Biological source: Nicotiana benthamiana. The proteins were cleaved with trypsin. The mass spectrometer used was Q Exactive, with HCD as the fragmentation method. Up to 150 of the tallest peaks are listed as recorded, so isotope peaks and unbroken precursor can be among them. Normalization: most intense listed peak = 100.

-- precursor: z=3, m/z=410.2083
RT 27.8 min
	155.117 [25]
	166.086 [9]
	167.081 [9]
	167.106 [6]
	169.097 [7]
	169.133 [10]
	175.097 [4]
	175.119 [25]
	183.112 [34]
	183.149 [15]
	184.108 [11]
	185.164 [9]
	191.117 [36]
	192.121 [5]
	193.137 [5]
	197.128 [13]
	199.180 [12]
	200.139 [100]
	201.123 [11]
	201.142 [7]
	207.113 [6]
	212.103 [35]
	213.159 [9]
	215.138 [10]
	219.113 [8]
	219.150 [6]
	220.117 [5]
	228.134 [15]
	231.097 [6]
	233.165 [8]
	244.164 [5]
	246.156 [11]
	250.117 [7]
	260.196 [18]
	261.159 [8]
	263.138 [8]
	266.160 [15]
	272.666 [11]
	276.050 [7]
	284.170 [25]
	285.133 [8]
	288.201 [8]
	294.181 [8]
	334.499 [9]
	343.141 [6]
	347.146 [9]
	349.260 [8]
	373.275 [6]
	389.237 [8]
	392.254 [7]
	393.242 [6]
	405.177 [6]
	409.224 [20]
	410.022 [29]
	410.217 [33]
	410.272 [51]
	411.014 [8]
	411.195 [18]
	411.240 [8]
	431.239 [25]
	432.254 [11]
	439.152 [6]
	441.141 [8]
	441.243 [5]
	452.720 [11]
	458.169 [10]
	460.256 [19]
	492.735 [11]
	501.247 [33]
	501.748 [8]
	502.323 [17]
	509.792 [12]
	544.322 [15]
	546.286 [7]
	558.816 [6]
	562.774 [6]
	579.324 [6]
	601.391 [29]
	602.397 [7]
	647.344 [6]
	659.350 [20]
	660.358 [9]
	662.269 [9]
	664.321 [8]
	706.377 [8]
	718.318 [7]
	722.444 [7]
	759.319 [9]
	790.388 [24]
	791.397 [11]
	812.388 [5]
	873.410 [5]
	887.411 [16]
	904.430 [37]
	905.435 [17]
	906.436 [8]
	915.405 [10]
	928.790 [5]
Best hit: NLPNMDLFHK - 99%
PTMs: none
Calculated mass: 1227.6070 Da
Precursor error: -3.2 ppm
Intensity explained: 34%
Measured neutral mass: 1227.603 Da
Labelled peaks: a2 = 200.139 | y7 = 904.430 | y8++ = 501.247 | y3 = 431.239 | y2 = 284.170 | y6 = 790.388 | y5 = 659.350 | y7 isotope = 905.435 | y7-NH3 = 887.411 | y2-H2O = 266.160 | y4 = 544.322 | b2 = 228.134 | y7++ = 452.720 | y6 isotope = 791.397 | y4++ = 272.666 | y8-NH3++ = 492.735 | int. PNMD = 458.169 | y8+++ = 334.499 | y5 isotope = 660.358 | y8++ isotope = 501.748 | y7 2nd isotope = 906.436 | a2 isotope = 201.142 | int. PNMDLF = 718.318 | int. PNM = 343.141